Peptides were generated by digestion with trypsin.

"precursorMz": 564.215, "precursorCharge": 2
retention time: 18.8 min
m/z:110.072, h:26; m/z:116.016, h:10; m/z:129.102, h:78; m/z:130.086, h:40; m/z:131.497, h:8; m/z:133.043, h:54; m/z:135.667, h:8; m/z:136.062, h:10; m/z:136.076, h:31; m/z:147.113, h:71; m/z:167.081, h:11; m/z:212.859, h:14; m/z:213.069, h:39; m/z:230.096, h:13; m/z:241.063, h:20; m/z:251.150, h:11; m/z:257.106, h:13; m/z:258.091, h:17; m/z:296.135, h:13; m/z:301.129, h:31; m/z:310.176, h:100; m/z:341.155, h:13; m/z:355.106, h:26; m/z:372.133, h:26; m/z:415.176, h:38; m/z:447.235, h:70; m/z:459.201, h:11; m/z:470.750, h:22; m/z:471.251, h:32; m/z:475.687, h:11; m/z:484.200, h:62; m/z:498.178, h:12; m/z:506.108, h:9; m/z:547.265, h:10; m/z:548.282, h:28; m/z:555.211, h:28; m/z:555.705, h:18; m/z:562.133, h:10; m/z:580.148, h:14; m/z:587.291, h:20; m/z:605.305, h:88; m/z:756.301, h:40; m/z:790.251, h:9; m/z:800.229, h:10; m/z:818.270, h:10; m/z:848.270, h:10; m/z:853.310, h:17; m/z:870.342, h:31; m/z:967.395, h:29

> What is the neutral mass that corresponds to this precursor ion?
The expression (m/z − 1.00728) × 2 evaluates to 1126.415 Da.

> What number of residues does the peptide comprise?
Its length is 9 residues.

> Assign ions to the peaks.
* 110.072 = Imm-H
* 129.102 = y1-H2O
* 130.086 = y1-NH3
* 133.043 = a1
* 136.076 = Imm-Y
* 147.113 = y1
* 230.096 = a2
* 258.091 = b2
* 296.135 = internal GTH
* 301.129 = internal HY
* 310.176 = y2
* 355.106 = b3-NH3
* 372.133 = b3
* 447.235 = y3
* 459.201 = internal GTHY
* 475.687 = y8-NH3++
* 484.200 = y8++
* 548.282 = y4
* 555.211 = precursor-H2O++
* 555.705 = precursor-NH3++
* 562.133 = b5-H2O
* 580.148 = b5
* 587.291 = y5-H2O
* 605.305 = y5
* 756.301 = y6
* 853.310 = y7-NH3
* 870.342 = y7
* 967.395 = y8

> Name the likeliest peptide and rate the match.
C(cam)PNC(triox)GTHYK (prob. 0.90)

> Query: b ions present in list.
b2, b3 and b5.

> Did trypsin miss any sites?
Zero.

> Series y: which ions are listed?
y1, y2, y3, y4, y5, y6, y7 and y8.